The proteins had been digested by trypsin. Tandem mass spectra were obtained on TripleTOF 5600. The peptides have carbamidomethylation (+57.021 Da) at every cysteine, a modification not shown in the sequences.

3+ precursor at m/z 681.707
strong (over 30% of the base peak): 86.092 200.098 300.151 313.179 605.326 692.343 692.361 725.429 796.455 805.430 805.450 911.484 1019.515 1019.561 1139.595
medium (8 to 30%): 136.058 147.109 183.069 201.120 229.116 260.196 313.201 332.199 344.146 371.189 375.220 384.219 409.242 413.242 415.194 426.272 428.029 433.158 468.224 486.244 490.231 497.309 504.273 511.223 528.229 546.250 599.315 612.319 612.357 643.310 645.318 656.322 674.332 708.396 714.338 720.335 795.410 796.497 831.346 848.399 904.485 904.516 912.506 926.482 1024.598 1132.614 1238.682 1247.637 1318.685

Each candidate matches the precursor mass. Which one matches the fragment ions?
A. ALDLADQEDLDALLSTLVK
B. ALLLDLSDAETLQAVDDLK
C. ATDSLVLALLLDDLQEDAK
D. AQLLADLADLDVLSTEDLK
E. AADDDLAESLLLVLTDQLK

Answer: D
b and y ions matched: 3 for A, 3 for B, 0 for C, 18 for D and 1 for E.

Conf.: 99%
Ions assigned: 692.343 y6; 805.430 y7; 605.326 y5; 911.484 b9; 1139.595 b11; 725.429 b7; 1019.515 y9; 796.455 b8; 260.196 y2; 433.158 int(STED); 1247.637 y11; 497.309 b5; 375.220 y3; 426.272 b4; 413.242 int(LLAD); 504.273 y4; 344.146 int(DLD); 708.396 b7-NH3; 1132.614 y10; 409.242 b4-NH3; 904.485 y8; 1318.685 y12; 674.332 y6-H2O; 1238.682 b12